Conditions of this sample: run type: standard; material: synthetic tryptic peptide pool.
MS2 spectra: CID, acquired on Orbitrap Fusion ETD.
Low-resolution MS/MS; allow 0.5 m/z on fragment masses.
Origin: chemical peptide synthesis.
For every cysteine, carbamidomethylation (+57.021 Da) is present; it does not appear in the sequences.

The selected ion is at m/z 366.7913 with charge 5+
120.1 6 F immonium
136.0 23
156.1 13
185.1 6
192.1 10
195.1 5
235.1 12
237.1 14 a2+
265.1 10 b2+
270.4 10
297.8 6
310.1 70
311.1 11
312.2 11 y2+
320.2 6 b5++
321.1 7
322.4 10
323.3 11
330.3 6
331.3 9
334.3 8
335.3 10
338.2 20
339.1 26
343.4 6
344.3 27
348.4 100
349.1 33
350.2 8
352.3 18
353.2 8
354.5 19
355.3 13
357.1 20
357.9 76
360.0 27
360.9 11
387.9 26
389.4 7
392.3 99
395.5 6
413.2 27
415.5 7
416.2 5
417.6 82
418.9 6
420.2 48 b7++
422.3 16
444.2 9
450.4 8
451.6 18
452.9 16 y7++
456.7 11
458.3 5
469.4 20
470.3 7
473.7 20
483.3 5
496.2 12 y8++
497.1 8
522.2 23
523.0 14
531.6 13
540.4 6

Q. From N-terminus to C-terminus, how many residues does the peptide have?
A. A total of 15 residues.

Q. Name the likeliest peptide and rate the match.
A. YTFKVEASNLHLDHR (prob. 0.99)